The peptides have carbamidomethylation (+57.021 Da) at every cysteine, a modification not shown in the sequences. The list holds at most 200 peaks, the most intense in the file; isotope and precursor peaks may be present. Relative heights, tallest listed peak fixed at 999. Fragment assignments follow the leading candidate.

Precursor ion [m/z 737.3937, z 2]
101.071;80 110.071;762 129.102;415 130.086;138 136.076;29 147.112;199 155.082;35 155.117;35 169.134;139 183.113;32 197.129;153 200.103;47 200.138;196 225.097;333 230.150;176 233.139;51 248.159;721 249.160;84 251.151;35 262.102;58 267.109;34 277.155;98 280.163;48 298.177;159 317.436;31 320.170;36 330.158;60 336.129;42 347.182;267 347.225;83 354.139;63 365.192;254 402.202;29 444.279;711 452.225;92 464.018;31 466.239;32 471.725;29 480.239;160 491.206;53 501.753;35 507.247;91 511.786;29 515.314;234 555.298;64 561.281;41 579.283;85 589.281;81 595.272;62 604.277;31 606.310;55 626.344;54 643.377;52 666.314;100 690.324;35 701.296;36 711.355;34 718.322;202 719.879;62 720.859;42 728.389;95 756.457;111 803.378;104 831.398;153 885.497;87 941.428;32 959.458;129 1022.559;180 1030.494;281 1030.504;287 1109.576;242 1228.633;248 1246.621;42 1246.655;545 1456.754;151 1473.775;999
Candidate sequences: unidentified
Precursor neutral mass: 1472.773 Da

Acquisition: The specimen is from Saccharomycopsis capsularis. Sample conditions: strain: Y-17639; genotype: wild type; material: cells; medium: YM agar; time: 24 days; condition: sporulation. Proteolysis: trypsin. The peptides were measured on Q Exactive. Multiply charged fragments may be listed at their singly charged m/z, since the data were charge-deconvoluted.